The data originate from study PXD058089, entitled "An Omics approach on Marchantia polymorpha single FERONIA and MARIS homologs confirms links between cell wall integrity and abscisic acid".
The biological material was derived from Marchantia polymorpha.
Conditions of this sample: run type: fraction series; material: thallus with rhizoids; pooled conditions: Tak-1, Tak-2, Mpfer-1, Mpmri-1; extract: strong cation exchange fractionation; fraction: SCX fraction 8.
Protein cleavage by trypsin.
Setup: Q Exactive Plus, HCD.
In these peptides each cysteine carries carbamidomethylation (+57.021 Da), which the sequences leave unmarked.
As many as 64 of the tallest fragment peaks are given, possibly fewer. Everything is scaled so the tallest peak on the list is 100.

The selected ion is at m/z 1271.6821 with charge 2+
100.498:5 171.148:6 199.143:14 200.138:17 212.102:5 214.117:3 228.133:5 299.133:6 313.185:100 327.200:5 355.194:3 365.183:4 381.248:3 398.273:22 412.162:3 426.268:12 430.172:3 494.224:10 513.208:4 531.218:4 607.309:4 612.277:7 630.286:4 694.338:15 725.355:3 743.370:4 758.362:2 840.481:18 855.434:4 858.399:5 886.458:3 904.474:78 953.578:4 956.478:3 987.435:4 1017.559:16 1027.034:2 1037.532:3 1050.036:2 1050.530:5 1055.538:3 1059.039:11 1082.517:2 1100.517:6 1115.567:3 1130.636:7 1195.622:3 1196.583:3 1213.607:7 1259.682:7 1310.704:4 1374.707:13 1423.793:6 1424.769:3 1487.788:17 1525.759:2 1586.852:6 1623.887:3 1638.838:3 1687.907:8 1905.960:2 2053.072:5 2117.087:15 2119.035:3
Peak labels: {"365.183": "y3", "494.224": "y4", "607.309": "y5", "694.338": "y6", "904.474": "y8", "1017.559": "y9", "1130.636": "y10", "1259.682": "y11", "1374.707": "y12", "1487.788": "y13", "1586.852": "y14", "1687.907": "y15", "1905.960": "y17", "2117.087": "y19", "1059.039": "y19 2+", "199.143": "b2", "313.185": "b3", "426.268": "b4", "855.434": "b8", "956.478": "b9", "1055.538": "b10", "200.138": "y2-H2O", "840.481": "y8-CH4SO", "886.458": "y8-H2O", "1310.704": "y12-CH4SO", "1423.793": "y13-CH4SO", "2053.072": "y19-CH4SO", "1027.034": "y19-CH4SO 2+", "1050.036": "y19-H2O 2+", "1050.530": "y19-NH3 2+", "1037.532": "b10-H2O", "171.148": "a2", "398.273": "a4", "212.102": "int. PN", "214.117": "int. VN", "228.133": "int. NI", "299.133": "int. PNS", "327.200": "int. VNI", "430.172": "int. PNSM", "531.218": "int. PNSMT", "630.286": "int. PNSMTV"}
Ranked matches:
  VVNIPNSMTVLDELLPISIEM[+15.9949]AK	near certain
PTMs: oxidation on M21
Molecular formula: C112H192N26O36S2
Monoisotopic mass: 2541.3434 Da
Matched intensity: 85%
Bonds covered: 16 of 22
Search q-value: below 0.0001
Protein's organism: Marchantia polymorpha
Precursor neutral mass: 2541.350 Da